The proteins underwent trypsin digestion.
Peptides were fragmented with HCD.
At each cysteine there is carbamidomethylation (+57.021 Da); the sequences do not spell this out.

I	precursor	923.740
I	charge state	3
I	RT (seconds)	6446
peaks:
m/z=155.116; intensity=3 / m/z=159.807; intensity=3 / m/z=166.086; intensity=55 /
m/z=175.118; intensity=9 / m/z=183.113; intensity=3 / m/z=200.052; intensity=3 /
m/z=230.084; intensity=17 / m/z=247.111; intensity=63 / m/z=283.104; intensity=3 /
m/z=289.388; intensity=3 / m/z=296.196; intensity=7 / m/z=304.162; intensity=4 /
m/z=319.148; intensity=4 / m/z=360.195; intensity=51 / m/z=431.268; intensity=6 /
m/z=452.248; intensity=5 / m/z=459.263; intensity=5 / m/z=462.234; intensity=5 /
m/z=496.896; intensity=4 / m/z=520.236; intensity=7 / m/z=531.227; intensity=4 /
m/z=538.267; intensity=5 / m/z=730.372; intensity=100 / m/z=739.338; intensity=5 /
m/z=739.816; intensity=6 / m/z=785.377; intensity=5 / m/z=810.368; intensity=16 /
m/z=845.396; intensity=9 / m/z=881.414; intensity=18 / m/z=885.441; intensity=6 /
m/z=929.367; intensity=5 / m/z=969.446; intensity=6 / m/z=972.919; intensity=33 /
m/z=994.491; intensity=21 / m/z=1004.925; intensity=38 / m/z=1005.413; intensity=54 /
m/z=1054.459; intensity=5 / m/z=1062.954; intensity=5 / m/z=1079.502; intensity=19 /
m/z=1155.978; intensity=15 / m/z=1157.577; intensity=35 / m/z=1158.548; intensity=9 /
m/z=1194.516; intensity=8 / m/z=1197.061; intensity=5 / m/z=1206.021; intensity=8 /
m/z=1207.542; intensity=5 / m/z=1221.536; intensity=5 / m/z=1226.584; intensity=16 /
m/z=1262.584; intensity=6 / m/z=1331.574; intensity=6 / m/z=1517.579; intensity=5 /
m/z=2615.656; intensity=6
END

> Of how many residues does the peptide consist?
24 amino acid residues.

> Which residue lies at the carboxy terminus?
Arginine [R].

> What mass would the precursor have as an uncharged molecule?
Evaluating 3 × (m/z − 1.00728) gives 2768.198 Da.

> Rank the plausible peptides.
VM[Oxidation]LVSTNPGFNDM[Oxidation]HDSFDPISEER (0.99)

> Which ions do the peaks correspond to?
ion	m/z
y6	730.372
b2	247.111
b3	360.195
y17^2	1004.925
y17-CH4SO^2	972.919
y9	1079.502
y20^2	1155.978
b11-H2O	1158.548
y1	175.118
y7	845.396
y10	1194.516
b3-CH4SO	296.196
y4	520.236
y11	1331.574
y12^2	739.816
a4	431.268
b4	459.263
y2	304.162
b2-CH4SO	183.113

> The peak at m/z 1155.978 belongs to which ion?
The peak at m/z 1155.978 comes from y20^2, that is, the last 20 residues (STNPGFNDMHDSFDPISEER), charge 2+.

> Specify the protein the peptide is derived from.
Predicted hydrolase or acyltransferase (Bd3483, Q6MHQ7, Bdellovibrio bacteriovorus), residues 96 to 119.

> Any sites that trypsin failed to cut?
Count: 0.

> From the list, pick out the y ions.
y1, y2, y4, y6, y7, y9, y10, y11, y12, y17 and y20.